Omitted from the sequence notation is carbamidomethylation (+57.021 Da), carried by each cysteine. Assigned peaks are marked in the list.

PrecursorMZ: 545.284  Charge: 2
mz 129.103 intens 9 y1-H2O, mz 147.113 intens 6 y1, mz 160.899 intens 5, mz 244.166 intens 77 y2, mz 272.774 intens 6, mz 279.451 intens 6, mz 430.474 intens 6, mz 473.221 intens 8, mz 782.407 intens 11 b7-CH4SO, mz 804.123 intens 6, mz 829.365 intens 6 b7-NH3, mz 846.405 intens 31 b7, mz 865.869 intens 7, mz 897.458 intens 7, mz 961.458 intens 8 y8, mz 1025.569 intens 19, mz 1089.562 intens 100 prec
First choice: KNDM(+15.99)EVLPK [good]
Molecular formula: C46H80N12O16S
Backbone bonds with an ion: 3 of 8
Precursor neutral mass: 1088.553 Da
Order taken from the database: N2-L7

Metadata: The study's record names Spodoptera frugiperda and Trichoplusia ni. Sample conditions: strain: High Five; material: cells; extract: tryptic peptides, high pH reversed-phase prefractionated; method: MaxQuant Andromeda peak list, HCD FTMS. Protein cleavage by trypsin. Charge deconvolution was applied to those fragments whose charge was readable.